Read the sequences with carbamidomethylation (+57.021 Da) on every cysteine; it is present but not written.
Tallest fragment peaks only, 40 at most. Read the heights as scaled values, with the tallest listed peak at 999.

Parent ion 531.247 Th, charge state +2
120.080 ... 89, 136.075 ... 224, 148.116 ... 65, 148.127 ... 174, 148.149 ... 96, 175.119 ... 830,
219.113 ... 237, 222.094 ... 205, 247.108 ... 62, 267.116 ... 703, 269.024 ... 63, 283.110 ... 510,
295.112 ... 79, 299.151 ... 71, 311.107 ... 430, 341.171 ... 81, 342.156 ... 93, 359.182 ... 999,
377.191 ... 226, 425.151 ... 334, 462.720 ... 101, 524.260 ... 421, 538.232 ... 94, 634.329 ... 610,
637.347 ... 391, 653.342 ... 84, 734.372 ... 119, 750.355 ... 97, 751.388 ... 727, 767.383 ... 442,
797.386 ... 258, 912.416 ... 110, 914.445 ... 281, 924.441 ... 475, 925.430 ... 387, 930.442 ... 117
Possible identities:
#1 M[+15.9949]YNLFW[+15.9949]R, probable, 90%
Calculated monoisotopic mass: 1060.4800 Da | Explained intensity: 56% | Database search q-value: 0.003 | Protein match: Sestrin-2 (SESN2, P58004) | Protein positions: 439-445 | Organism: Homo sapiens | Precursor neutral mass: 1060.479 Da
Peaks accounted for:
120.080 ... 89 <imm F>, 136.075 ... 224 <imm Y>, 148.116 ... 65 <?>, 148.127 ... 174 <?>, 148.149 ... 96 <?>, 175.119 ... 830 <y1>,
219.113 ... 237 <?>, 222.094 ... 205 <?>, 247.108 ... 62 <b2-CH4SO>, 267.116 ... 703 <?>, 269.024 ... 63 <?>, 283.110 ... 510 <a2>,
295.112 ... 79 <?>, 299.151 ... 71 <?>, 311.107 ... 430 <b2>, 341.171 ... 81 <?>, 342.156 ... 93 <?>, 359.182 ... 999 <y2-H2O>,
377.191 ... 226 <y2>, 425.151 ... 334 <b3>, 462.720 ... 101 <?>, 524.260 ... 421 <y3>, 538.232 ... 94 <b4>, 634.329 ... 610 <?>,
637.347 ... 391 <y4>, 653.342 ... 84 <?>, 734.372 ... 119 <y5-NH3>, 750.355 ... 97 <?>, 751.388 ... 727 <y5>, 767.383 ... 442 <?>,
797.386 ... 258 <?>, 912.416 ... 110 <?>, 914.445 ... 281 <y6>, 924.441 ... 475 <?>, 925.430 ... 387 <?>, 930.442 ... 117 <?>

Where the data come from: The material is from Homo sapiens. Protease for the digest: trypsin. The measurements used Orbitrap Fusion as the mass spectrometer and HCD for fragmentation.